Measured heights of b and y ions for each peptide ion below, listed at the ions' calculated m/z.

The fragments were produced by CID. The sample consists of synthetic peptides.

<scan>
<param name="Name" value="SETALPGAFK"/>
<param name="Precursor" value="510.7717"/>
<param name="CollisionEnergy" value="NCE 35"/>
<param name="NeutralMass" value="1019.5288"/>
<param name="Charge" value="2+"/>
<mass_to_charge>147.113 217.082 260.150 294.181 318.130 365.218 389.167 402.734 422.240 467.256 502.251 519.293 599.304 632.377 656.325 703.414 727.362 804.461 874.430 933.504</mass_to_charge>
<intensity>1 8 1 1 3 1 2 4 1 1 100 13 1 6 1 6 1 18 1 1</intensity>
<ann>"y1" "b2" "y5²⁺" "y2" "b3" "y3" "b4" "y8²⁺" "y4" "y9²⁺" "b5" "y5" "b6" "y6" "b7" "y7" "b8" "y8" "b9" "y9"</ann>
</scan>

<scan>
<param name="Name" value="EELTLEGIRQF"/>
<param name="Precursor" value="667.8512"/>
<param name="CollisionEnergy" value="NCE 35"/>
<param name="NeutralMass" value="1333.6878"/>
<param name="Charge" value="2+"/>
<mass_to_charge>259.092 294.145 372.177 375.201 431.743 450.246 473.224 482.267 521.282 538.809 563.330 585.312 586.308 603.330 620.352 715.351 749.394 772.372 862.478 885.456 963.526 1041.557 1076.610 1169.616 1205.652</mass_to_charge>
<intensity>5 11 5 1 1 100 9 3 76 9 14 42 10 5 72 14 52 5 22 22 19 28 7 3 1</intensity>
<ann>"b2" "y2" "b3" "y6²⁺" "y7²⁺" "y3" "b4" "y8²⁺" "b9²⁺" "y9²⁺" "y4" "b10²⁺" "b5" "y10²⁺" "y5" "b6" "y6" "b7" "y7" "b8" "y8" "b9" "y9" "b10" "y10"</ann>
</scan>

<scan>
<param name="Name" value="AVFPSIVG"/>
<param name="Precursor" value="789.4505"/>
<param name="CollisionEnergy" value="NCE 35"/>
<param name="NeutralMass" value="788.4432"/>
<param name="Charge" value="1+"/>
<mass_to_charge>288.192 318.181 375.224 415.234 472.277 502.266 615.350 619.345 714.419 718.413</mass_to_charge>
<intensity>1 1 1 2 57 2 75 30 100 1</intensity>
<ann>"y3" "b3" "y4" "b4" "y5" "b5" "b6" "y6" "b7" "y7"</ann>
</scan>

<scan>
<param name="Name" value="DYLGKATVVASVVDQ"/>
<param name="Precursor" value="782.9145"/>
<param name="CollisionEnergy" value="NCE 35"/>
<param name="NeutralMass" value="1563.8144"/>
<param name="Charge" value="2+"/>
<mass_to_charge>262.103 279.098 361.172 375.195 392.182 449.203 460.240 474.263 509.782 547.272 553.298 577.298 587.327 602.832 618.309 643.869 648.335 652.366 709.880 717.378 725.401 749.383 816.446 848.451 917.494 947.520 988.531 1018.557 1105.589 1116.626 1173.647 1204.657 1286.731 1303.726 1418.753 1449.795</mass_to_charge>
<intensity>5 4 9 1 4 1 6 1 2 15 4 4 1 15 31 15 5 34 27 84 17 19 8 100 3 68 3 60 18 2 8 36 1 20 7 1</intensity>
<ann>"y2" "b2" "y3" "b7²⁺" "b3" "b4" "y4" "b9²⁺" "b10²⁺" "y5" "b11²⁺" "b5" "y12²⁺" "b12²⁺" "y6" "y13²⁺" "b6" "b13²⁺" "b14²⁺" "y7" "y14²⁺" "b7" "y8" "b8" "y9" "b9" "y10" "b10" "b11" "y11" "y12" "b12" "y13" "b13" "b14" "y14"</ann>
</scan>

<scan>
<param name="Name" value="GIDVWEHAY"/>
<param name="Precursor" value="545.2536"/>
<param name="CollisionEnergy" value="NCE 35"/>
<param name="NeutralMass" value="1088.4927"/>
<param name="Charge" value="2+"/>
<mass_to_charge>171.113 182.081 253.118 260.114 286.140 353.153 385.208 390.177 419.198 454.717 460.201 516.743 519.220 571.287 700.330 705.299 804.367 837.389 908.426 919.394 1032.479</mass_to_charge>
<intensity>10 11 5 1 39 1 31 21 1 9 11 4 37 19 10 100 21 9 21 71 1</intensity>
<ann>"b2" "y1" "y2" "y4²⁺" "b3" "y5²⁺" "b4" "y3" "b7²⁺" "b8²⁺" "y7²⁺" "y8²⁺" "y4" "b5" "b6" "y5" "y6" "b7" "b8" "y7" "y8"</ann>
</scan>

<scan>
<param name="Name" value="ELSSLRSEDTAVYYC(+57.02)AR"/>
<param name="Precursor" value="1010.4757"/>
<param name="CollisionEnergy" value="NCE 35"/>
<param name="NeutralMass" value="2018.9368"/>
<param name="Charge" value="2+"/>
<mass_to_charge>330.166 406.187 417.198 502.237 509.246 530.282 559.750 559.770 569.250 595.288 624.272 644.823 686.383 726.354 732.313 745.838 773.415 802.380 807.886 831.382 845.896 889.412 902.419 902.458 923.420 945.954 1003.467 1017.485 1118.494 1118.532 1189.570 1247.536 1288.638 1334.568 1451.701 1490.669 1614.765 1774.795 1845.832</mass_to_charge>
<intensity>1 3 1 1 1 1 1 1 12 1 1 2 14 1 28 7 6 9 1 16 4 17 42 42 6 82 83 100 42 42 11 13 24 41 15 2 8 2 7</intensity>
<ann>"b3" "y3" "b4" "y8²⁺" "b9²⁺" "b5" "y9²⁺" "b10²⁺" "y4" "b11²⁺" "y10²⁺" "b12²⁺" "b6" "b13²⁺" "y5" "y12²⁺" "b7" "y13²⁺" "b14²⁺" "y6" "y14²⁺" "y15²⁺" "y7" "b8" "b16²⁺" "y16²⁺" "y8" "b9" "y9" "b10" "b11" "y10" "b12" "y11" "b13" "y12" "b14" "b15" "b16"</ann>
</scan>

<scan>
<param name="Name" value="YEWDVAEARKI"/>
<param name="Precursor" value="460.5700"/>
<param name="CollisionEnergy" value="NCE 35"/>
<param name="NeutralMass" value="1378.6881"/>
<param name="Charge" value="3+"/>
<mass_to_charge>132.102 244.171 260.197 293.113 308.692 344.211 393.745 416.298 451.259 479.193 487.335 544.298 560.757 594.219 608.820 616.378 624.804 687.415 693.288 764.325 786.483 893.368 901.510</mass_to_charge>
<intensity>1 1 1 19 1 4 9 3 11 1 3 100 1 2 26 4 6 3 2 1 1 1 1</intensity>
<ann>"y1" "y4²⁺" "y2" "b2" "y5²⁺" "y6²⁺" "y7²⁺" "y3" "y8²⁺" "b3" "y4" "y9²⁺" "b9²⁺" "b4" "y10²⁺" "y5" "b10²⁺" "y6" "b5" "b6" "y7" "b7" "y8"</ann>
</scan>

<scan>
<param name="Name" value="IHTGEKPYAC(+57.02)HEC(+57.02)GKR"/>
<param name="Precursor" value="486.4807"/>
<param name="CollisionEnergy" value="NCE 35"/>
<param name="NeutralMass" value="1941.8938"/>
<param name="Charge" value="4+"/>
<mass_to_charge>175.119 205.113 217.108 251.150 255.141 260.637 303.214 309.496 316.138 325.158 333.682 339.817 352.198 360.235 382.208 386.518 393.687 394.171 409.219 426.522 432.205 463.740 469.220 473.703 475.219 499.259 509.221 520.266 528.562 531.242 538.262 547.570 590.753 610.611 639.279 647.803 649.309 666.357 703.327 767.848 786.368 792.340 820.851 846.883 946.398 997.510 1017.435</mass_to_charge>
<intensity>6 1 1 48 1 4 1 1 16 11 1 1 5 4 1 1 3 3 2 100 2 6 22 13 6 1 16 21 2 33 9 2 25 15 58 3 11 7 5 1 1 1 1 1 1 1 1</intensity>
<ann>"y1" "b4²⁺" "y5³⁺" "b2" "b7³⁺" "y4²⁺" "y2" "b8³⁺" "y7³⁺" "y5²⁺" "b6²⁺" "y8³⁺" "b3" "y3" "b7²⁺" "b10³⁺" "y6²⁺" "y9³⁺" "b4" "y10³⁺" "b11³⁺" "b8²⁺" "y11³⁺" "y7²⁺" "b12³⁺" "b9²⁺" "y8²⁺" "y4" "b13³⁺" "y13³⁺" "b5" "b14³⁺" "y9²⁺" "y15³⁺" "y10²⁺" "b11²⁺" "y5" "b6" "y11²⁺" "y12²⁺" "y6" "b13²⁺" "b14²⁺" "y14²⁺" "y7" "b9" "y8"</ann>
</scan>

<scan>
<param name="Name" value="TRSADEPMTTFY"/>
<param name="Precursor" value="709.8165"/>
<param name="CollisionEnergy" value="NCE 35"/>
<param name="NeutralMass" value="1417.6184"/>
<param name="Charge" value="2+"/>
<mass_to_charge>258.156 329.150 345.188 379.177 416.225 430.197 444.698 495.221 531.245 531.252 545.745 619.280 659.293 660.295 662.285 757.348 759.338 888.381 888.388 989.436 1003.408 1074.445 1090.483 1161.477 1237.552</mass_to_charge>
<intensity>1 22 1 1 2 5 1 3 16 16 11 100 2 34 1 1 25 22 22 17 1 1 28 2 6</intensity>
<ann>"b2" "y2" "b3" "b7²⁺" "b4" "y3" "b8²⁺" "b9²⁺" "y4" "b5" "b10²⁺" "b11²⁺" "y11²⁺" "b6" "y5" "b7" "y6" "y7" "b8" "b9" "y8" "y9" "b10" "y10" "b11"</ann>
</scan>

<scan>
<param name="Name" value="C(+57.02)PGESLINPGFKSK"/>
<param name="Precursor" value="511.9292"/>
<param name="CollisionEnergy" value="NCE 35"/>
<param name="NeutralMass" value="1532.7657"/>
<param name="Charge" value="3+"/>
<mass_to_charge>147.113 181.624 234.145 255.158 258.091 315.112 332.195 362.240 389.216 444.155 445.758 502.300 531.187 545.816 566.330 610.338 638.848 644.271 650.821 663.382 687.375 694.337 757.355 777.425 871.398 890.509 1025.472</mass_to_charge>
<intensity>1 1 4 1 4 3 68 2 53 11 18 29 6 47 18 12 64 72 2 100 26 7 38 28 17 3 1</intensity>
<ann>"y1" "y3²⁺" "y2" "y4²⁺" "b2" "b3" "y6²⁺" "y3" "y7²⁺" "b4" "y8²⁺" "y9²⁺" "b5" "y10²⁺" "y5" "y11²⁺" "y12²⁺" "b6" "b12²⁺" "y6" "y13²⁺" "b13²⁺" "b7" "y7" "b8" "y8" "b10"</ann>
</scan>